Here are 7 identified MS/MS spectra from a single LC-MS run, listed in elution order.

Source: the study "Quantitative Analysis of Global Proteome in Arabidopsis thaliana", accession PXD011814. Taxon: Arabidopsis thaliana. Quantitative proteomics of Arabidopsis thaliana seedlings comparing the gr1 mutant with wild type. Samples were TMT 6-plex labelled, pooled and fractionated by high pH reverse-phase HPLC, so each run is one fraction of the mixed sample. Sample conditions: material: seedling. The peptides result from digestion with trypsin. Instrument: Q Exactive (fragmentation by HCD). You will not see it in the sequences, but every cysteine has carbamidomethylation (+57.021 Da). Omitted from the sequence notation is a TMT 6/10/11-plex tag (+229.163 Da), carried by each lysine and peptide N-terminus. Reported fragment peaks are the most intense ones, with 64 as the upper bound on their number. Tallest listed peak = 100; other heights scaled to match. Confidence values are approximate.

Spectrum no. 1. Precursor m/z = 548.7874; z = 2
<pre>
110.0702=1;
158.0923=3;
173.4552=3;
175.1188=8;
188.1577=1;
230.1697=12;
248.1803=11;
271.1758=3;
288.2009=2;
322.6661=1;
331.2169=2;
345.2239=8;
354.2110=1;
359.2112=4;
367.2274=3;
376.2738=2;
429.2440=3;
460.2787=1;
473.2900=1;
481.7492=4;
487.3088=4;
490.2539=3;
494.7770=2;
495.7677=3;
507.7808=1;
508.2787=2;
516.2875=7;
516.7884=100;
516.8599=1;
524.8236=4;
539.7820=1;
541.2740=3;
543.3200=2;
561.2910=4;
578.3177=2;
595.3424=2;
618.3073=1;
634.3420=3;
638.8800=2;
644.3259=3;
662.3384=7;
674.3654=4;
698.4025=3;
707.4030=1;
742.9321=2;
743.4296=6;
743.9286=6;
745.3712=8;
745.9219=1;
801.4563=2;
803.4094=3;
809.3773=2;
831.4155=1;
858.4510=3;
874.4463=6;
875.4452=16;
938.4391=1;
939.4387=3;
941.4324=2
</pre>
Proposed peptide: EMATM[+15.9949]LR
Confidence: probable
Annotation:
- y1-NH3, 158.0923
- y1, 175.1188
- whole tag, 230.1697
- y2-NH3, 271.1758
- y2, 288.2009
- a1, 331.2169
- b1, 359.2112
- b2, 490.2539
- precursor-CH4SO^2, 516.7884
- precursor-H2O^2, 539.7820
- b3, 561.2910
- a4, 634.3420
- b4-H2O, 644.3259
- b4, 662.3384
- y6-CH4SO, 674.3654
- b5-CH4SO, 745.3712
- b5, 809.3773

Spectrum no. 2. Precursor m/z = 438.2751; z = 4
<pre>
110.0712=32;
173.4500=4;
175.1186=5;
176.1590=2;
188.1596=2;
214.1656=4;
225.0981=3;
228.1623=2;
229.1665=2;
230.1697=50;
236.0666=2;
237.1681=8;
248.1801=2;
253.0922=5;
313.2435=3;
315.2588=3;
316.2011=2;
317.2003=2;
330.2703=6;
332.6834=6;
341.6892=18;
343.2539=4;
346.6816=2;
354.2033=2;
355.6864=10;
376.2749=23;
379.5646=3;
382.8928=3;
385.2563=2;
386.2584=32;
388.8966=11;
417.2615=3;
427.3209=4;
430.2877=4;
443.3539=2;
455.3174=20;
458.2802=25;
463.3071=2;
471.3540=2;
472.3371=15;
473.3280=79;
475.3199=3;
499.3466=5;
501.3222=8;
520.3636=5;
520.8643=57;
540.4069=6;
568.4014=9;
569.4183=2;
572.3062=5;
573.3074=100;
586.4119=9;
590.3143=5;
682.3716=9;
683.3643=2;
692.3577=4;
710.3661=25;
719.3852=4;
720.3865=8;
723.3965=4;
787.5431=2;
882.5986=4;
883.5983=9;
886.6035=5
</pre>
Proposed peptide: LDDHPKLPK
Confidence: secure
Annotation:
- Imm-H, 110.0712
- int. DH-CO, 225.0981
- whole tag, 230.1697
- y2^2, 237.1681
- int. DH, 253.0922
- a1, 315.2588
- b1, 343.2539
- b4-H2O^2, 346.6816
- b4^2, 355.6864
- y1, 376.2749
- b6^3, 388.8966
- a2, 430.2877
- y2-H2O, 455.3174
- b2, 458.2802
- y4^2, 472.3371
- y2, 473.3280
- y5^2, 520.8643
- y3-H2O, 568.4014
- b3, 573.3074
- y3, 586.4119
- a4, 682.3716
- b4-H2O, 692.3577
- b4, 710.3661

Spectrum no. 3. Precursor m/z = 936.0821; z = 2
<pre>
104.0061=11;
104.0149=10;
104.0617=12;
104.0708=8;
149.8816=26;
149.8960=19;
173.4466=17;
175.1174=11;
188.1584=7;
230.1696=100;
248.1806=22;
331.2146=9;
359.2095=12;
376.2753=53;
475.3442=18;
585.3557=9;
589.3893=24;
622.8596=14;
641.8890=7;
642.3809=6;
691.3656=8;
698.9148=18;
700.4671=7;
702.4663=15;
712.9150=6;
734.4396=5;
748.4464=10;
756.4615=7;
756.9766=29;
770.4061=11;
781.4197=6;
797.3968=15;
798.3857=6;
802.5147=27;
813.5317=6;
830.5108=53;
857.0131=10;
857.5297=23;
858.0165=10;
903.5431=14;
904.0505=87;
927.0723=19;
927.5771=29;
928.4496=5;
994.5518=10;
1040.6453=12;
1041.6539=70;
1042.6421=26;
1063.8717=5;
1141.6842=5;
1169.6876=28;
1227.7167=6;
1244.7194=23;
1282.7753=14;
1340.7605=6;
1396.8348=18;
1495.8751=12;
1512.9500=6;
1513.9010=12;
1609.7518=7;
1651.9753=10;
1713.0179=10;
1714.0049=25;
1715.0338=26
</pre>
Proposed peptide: EGGKPLEINVK
Confidence: secure
Annotation:
- whole tag, 230.1696
- a1, 331.2146
- b1, 359.2095
- y1, 376.2753
- y2, 475.3442
- b7^2, 585.3557
- y3, 589.3893
- b8^2, 641.8890
- b9^2, 698.9148
- y4, 702.4663
- b10^2, 748.4464
- y10^2, 756.9766
- a4, 802.5147
- b4, 830.5108
- precursor-H2O^2, 927.0723
- b5, 927.5771
- b6, 1040.6453
- y7, 1041.6539
- b7, 1169.6876
- b8, 1282.7753
- b9, 1396.8348
- b10, 1495.8751
- y10, 1512.9500

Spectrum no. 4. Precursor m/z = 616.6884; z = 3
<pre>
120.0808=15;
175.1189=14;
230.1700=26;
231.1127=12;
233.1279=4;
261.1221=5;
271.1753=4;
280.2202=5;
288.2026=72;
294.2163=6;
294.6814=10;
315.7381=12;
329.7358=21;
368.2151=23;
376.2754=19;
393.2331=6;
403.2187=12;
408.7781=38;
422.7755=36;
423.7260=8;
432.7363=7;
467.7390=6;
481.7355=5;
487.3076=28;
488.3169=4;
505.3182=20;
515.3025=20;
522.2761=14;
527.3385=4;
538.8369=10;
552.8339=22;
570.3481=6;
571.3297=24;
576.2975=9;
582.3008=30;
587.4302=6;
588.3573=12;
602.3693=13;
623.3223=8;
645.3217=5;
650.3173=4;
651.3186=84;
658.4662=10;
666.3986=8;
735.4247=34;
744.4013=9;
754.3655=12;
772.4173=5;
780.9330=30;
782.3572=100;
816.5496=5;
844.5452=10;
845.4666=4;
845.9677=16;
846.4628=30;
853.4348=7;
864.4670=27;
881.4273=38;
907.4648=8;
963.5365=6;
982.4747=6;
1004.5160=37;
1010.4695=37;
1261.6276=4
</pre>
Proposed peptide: KAWPYVQNDLR
Confidence: secure
Annotation:
- y1, 175.1189
- whole tag, 230.1700
- y2-NH3, 271.1753
- y2, 288.2026
- b1^2, 294.2163
- b2^2, 329.7358
- b3^2, 422.7755
- b5^2, 552.8339
- b1, 587.4302
- b6^2, 602.3693
- b2, 658.4662
- b7^2, 666.3986
- y6, 744.4013
- b9-NH3^2, 772.4173
- b9^2, 780.9330
- a3, 816.5496
- b3, 844.5452
- y7, 907.4648
- y8, 1004.5160
- y10, 1261.6276

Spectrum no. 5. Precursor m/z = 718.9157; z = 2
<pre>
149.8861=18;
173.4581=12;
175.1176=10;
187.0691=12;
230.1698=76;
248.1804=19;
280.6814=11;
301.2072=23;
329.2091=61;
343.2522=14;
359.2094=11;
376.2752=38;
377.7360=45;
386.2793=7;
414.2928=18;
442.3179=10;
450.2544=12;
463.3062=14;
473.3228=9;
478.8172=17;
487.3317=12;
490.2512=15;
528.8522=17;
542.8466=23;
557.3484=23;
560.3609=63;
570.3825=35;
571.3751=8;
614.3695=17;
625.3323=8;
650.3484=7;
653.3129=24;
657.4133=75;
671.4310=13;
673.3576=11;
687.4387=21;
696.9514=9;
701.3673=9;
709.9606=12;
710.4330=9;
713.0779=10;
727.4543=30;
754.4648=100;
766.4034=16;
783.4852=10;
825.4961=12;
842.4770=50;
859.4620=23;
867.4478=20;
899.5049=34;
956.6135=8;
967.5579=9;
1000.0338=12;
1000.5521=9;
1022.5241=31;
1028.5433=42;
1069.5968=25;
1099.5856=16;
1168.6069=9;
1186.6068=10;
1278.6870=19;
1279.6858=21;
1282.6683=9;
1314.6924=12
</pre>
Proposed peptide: EMYITPPK
Confidence: probable
Annotation:
- whole tag, 230.1698
- b1, 359.2094
- y1, 376.2752
- y2, 473.3228
- b2, 490.2512
- y3, 570.3825
- a3, 625.3323
- b3, 653.3129
- y4, 671.4310
- b4, 766.4034
- b5, 867.4478

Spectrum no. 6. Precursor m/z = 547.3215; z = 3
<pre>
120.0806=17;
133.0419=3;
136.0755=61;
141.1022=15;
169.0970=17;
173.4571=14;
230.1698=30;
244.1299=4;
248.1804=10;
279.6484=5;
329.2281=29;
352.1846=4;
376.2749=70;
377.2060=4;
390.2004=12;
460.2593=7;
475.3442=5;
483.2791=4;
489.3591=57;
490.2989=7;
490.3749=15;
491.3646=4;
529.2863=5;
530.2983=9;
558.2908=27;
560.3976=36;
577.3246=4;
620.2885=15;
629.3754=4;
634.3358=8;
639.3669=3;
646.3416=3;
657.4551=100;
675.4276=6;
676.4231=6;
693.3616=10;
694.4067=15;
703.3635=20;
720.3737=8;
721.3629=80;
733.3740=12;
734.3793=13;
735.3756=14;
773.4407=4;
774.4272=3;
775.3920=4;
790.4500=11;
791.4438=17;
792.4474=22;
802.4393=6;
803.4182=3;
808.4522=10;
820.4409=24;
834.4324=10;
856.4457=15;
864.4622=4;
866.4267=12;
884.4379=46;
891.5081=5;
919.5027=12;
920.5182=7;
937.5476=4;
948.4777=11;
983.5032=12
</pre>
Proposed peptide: M[+15.9949]ISGSYVPALK
Confidence: secure
Annotation:
- Imm-Y, 136.0755
- int. PA-CO, 141.1022
- int. PA, 169.0970
- whole tag, 230.1698
- y4^2, 329.2281
- y1, 376.2749
- b1, 377.2060
- y2, 489.3591
- y3, 560.3976
- b3, 577.3246
- b4, 634.3358
- y4, 657.4551
- b5-H2O, 703.3635
- b5, 721.3629
- b6-CH4SO, 820.4409
- a6, 856.4457
- b6-H2O, 866.4267
- b6, 884.4379
- b7-CH4SO, 919.5027
- b7, 983.5032
Probable second peptide in the scan: TECLIDGELK [z=3] - b2 460.2593, b3 620.2885, y4 675.4276, b4 733.3740, y5 790.4500

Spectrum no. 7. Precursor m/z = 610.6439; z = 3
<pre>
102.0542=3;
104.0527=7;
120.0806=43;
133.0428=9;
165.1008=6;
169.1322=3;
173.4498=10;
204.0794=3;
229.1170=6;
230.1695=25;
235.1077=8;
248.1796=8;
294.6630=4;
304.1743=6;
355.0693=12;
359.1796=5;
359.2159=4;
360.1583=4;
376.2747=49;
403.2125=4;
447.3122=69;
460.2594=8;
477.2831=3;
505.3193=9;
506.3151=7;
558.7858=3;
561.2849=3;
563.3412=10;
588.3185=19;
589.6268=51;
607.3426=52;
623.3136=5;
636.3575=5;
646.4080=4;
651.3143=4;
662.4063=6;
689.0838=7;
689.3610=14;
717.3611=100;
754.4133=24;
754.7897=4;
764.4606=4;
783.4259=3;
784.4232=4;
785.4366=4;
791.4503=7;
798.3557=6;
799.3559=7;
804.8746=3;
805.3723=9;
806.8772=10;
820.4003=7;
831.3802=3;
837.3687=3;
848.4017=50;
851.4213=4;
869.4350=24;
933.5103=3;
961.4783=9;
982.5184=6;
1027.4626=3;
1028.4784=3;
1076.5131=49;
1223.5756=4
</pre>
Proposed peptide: ETQEMLDFCAK
Confidence: secure
Annotation:
- Imm-E, 102.0542
- Imm-M, 104.0527
- Imm-F, 120.0806
- Imm-C(cam), 133.0428
- int. LD, 229.1170
- whole tag, 230.1695
- y3^2, 304.1743
- b1, 359.2159
- int. MLD, 360.1583
- y1, 376.2747
- y2, 447.3122
- b2, 460.2594
- b3, 588.3185
- y3, 607.3426
- a4, 689.3610
- b4, 717.3611
- y4, 754.4133
- a5, 820.4003
- b5-NH3, 831.3802
- b5, 848.4017
- y5-H2O, 851.4213
- y5, 869.4350
- b6, 961.4783
- y6, 982.5184
- b7, 1076.5131
- b8, 1223.5756